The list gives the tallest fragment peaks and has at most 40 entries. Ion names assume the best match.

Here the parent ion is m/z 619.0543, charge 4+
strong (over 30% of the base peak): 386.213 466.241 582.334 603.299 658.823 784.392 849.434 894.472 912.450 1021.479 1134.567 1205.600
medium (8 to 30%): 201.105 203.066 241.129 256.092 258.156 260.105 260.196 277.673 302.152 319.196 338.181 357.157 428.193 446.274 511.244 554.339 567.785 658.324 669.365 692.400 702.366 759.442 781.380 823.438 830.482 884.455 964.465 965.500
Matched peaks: 203.066 = internal SD, 241.129 = b2-NH3+, 258.156 = b2+, 260.105 = internal MQ, 302.152 = y4++, 338.181 = y2+, 357.157 = internal QPM, 386.213 = b3+, 428.193 = internal PMQA, 466.241 = y3+, 511.244 = y8++, 554.339 = a5+, 567.785 = y9++, 582.334 = b5+, 603.299 = y4+, 658.324 = y11-H2O++, 658.823 = y11-NH3++, 669.365 = b6+, 702.366 = y5+, 781.380 = y13++, 784.392 = b7+, 849.434 = y6+, 884.455 = a8+, 912.450 = b8+, 964.465 = y7+, 1021.479 = y8+, 1134.567 = y9+, 1205.600 = y10+
Likeliest peptide: TRQPVSDQPMQALGDFVHQYR
Probability: 99%
Alternative assignments: -
Modified residues: none
Precursor error: -3.5 ppm
Intensity explained: 82%
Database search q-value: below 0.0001
Neutral mass: 2472.188 Da
Residues the ladder does not order: T1-R2, P4-V5, P9-Q11, Y20-R21
Likely interfering peptide: DASAAMM[+15.9949]LLTAK (2+, m/z 619.81): 319.196 = y3+, 692.400 = y6+, 823.438 = y7+, 894.472 = y8+

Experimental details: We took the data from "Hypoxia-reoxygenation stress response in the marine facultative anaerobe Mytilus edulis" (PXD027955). The sample derives from Mytilus edulis. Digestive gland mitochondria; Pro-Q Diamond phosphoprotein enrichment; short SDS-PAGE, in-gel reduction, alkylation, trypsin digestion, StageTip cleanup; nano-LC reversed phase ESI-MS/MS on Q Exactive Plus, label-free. Sample details: material: digestive gland mitochondria; extract: phosphoprotein enrichment; treatment: hypoxia-reoxygenation (10 min anoxia, 15 min reoxygenation). Digestion was done with trypsin.